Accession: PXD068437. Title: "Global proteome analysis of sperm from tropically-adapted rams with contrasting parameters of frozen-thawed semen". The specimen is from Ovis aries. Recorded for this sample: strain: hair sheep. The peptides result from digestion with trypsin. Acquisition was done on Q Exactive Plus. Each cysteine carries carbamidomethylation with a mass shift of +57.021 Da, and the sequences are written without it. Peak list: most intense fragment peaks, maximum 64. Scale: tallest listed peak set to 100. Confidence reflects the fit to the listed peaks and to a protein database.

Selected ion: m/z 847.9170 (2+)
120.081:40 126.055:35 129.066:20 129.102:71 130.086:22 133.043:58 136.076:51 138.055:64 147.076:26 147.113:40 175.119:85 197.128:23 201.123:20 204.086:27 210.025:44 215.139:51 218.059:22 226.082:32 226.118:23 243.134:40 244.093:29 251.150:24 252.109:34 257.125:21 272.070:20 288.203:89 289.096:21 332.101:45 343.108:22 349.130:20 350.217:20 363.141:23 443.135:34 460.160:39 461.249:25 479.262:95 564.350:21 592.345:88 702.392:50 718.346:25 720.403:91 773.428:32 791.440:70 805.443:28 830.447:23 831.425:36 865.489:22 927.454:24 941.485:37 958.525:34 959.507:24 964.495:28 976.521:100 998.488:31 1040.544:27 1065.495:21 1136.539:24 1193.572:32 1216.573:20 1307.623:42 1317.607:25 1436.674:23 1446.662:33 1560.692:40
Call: EIVHLQAGQCGNQIGA
P(correct): 0.50
Could also be: EIVHIQAGQCGNQIGA, probability 0.50
Mass alone cannot separate the I and L versions.
Fragment annotation for the first candidate: 147.076 is y2, 1216.573 is y12, 243.134 is b2, 479.262 is b4, 592.345 is b5, 720.403 is b6, 791.440 is b7, 976.521 is b9, 1193.572 is b11, 1307.623 is b12, 718.346 is b13 2+, 129.066 is y2-H2O, 461.249 is b4-H2O, 702.392 is b6-H2O, 773.428 is b7-H2O, 830.447 is b8-H2O, 215.139 is a2, 564.350 is a5, 257.125 is internal QAG, 332.101 is internal CGN, 350.217 is internal IVH, 460.160 is internal QCGN, 133.043 is C(cam) immonium